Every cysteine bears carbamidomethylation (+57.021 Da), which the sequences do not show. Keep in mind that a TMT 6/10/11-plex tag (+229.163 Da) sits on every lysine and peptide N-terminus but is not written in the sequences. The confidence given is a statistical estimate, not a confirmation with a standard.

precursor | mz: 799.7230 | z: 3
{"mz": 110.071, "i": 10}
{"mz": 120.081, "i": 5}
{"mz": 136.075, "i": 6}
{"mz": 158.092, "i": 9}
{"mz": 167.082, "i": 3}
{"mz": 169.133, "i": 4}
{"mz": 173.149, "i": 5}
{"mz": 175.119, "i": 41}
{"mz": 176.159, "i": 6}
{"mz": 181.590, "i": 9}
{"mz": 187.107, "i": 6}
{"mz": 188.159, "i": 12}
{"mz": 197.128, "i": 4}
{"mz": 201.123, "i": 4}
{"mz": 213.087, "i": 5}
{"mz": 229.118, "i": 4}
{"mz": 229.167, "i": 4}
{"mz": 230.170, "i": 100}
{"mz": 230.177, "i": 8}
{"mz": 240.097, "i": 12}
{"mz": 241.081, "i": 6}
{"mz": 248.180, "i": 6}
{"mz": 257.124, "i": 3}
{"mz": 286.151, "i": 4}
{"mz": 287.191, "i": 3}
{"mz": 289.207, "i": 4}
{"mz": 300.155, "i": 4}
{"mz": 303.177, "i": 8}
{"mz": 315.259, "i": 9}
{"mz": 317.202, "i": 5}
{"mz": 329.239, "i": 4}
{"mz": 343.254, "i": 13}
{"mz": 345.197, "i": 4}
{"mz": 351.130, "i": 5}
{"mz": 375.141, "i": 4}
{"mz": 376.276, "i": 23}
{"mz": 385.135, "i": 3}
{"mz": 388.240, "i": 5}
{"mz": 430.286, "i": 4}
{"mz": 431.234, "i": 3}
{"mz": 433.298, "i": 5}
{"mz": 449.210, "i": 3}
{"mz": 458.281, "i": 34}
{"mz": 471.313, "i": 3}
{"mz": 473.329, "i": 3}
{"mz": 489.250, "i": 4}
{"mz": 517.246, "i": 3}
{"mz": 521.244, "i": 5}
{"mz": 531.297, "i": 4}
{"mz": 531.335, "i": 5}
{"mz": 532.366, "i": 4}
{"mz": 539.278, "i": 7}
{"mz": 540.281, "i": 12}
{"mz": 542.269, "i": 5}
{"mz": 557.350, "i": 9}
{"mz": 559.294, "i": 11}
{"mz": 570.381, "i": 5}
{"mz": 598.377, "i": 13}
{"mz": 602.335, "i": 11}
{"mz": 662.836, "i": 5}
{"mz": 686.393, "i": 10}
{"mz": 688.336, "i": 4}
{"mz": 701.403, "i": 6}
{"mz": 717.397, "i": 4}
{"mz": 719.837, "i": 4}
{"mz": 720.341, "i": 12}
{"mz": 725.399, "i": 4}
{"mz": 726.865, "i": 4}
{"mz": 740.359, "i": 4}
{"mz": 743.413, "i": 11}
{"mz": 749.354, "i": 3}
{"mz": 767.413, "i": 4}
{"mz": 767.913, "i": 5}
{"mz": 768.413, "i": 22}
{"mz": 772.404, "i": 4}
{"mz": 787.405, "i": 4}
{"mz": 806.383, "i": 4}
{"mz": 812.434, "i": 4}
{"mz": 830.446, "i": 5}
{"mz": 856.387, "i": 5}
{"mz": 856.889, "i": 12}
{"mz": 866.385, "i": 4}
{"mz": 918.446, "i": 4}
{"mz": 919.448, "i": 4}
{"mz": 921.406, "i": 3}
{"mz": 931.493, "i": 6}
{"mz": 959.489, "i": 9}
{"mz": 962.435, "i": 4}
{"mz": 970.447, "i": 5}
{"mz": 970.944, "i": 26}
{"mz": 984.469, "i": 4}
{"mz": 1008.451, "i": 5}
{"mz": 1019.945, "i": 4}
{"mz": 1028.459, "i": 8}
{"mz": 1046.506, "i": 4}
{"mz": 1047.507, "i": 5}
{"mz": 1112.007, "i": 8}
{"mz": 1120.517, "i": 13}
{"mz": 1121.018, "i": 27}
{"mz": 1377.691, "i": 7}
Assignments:
y1 +R 175.119
y2 +Q 303.177
y3 +Q 431.234
y4 +Q 559.294
y5 +E 688.336
y6 +V 787.405
y7 +M 918.446
y8 +Q 1046.506
y11²⁺ +LQE[+21.9819] 719.837
y14²⁺ +GSE 856.387
y16²⁺ +VE 970.447
b1 +L 343.254
b2 +D 458.281
b3 +V 557.350
b4 +E 686.393
b5 +G 743.413
b6 +S 830.446
b7 +E 959.489
y1-NH3 158.092
y2-NH3 286.151
y4-NH3 542.269
b5-H2O 725.399
b6-H2O 812.434
a1 315.259
a2 430.286
a7 931.493
tag ion 230.170
y7 13C 919.448
y8 13C 1047.507
Shortlist:
1. LDVEGSELQEQMVEQQQR with a sodium ion in place of a proton (+21.982 Da) (unlocalised) (90%)
Measured neutral mass: 2396.147 Da

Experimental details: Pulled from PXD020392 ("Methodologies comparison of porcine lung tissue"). The biological material was derived from Sus scrofa domesticus. Experimental condition: material: lung tissue; tmt mix: control and hydrogen sulfide inhalation lung samples; fraction: fraction 4. Proteolysis: trypsin. The spectra come from Orbitrap Fusion Lumos, and fragmentation was by HCD.